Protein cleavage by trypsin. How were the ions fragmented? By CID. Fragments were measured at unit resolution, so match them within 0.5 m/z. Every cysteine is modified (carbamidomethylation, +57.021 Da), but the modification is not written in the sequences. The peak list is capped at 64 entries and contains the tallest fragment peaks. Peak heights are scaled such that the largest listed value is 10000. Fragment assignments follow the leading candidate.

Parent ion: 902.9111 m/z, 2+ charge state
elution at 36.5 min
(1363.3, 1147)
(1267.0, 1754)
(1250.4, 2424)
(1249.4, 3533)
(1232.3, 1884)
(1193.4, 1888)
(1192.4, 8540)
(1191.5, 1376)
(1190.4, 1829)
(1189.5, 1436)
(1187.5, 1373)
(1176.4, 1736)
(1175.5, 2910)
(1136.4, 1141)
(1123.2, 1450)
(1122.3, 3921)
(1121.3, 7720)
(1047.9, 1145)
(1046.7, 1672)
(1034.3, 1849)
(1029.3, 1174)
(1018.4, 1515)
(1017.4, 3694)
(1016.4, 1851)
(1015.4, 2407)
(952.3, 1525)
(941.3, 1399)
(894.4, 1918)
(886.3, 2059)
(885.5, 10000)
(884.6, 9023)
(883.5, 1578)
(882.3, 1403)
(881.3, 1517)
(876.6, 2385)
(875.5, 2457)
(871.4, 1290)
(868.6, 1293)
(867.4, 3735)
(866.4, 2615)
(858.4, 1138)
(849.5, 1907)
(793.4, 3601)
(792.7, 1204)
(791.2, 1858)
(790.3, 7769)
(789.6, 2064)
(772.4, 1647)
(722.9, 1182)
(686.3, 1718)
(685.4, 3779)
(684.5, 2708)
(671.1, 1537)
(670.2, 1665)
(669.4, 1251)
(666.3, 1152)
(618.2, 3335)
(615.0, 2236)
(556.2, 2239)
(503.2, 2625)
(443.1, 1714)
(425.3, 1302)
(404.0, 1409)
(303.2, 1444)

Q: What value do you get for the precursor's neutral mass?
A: 1803.808 Da, the result of (m/z minus 1.00728) times 2.

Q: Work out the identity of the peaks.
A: {"303.2": "y2 +QR", "503.2": "y4 +AE", "618.2": "y5 +D", "790.3": "y7 +GD", "1034.3": "y9 +ED", "1121.3": "y10 +S", "1249.4": "y11 +Q", "443.1": "b4", "556.2": "b5 +I", "1015.4": "b9", "1187.5": "b11 +GD", "666.3": "b6-H2O", "791.2": "y7 13C", "1122.3": "y10 13C", "1250.4": "y11 13C"}

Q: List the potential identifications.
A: LLSEIQSEDGDDAEQR
Confidence: 0.99
Other candidates: none in contention